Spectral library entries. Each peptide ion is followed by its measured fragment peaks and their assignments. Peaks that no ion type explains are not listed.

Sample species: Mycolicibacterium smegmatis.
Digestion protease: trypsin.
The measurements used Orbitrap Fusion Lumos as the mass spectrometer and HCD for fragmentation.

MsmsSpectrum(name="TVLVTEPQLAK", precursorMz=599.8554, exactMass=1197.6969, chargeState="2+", moz=[129.1016,173.1276,185.1640,201.1224,213.1588,314.2064,339.2004,385.2072,556.3436,685.3853,786.4325,885.4984,998.5838], I=[129,999,290,805,192,507,115,136,425,124,887,387,504], ion=["y1-H2O+","a2+","int(VL-CO)","b2+","int(VL)","b3+","int(PQL)","y7-NH3++","y5+","y6+","y7+","y8+","y9+"])
Assignment confidence: 99%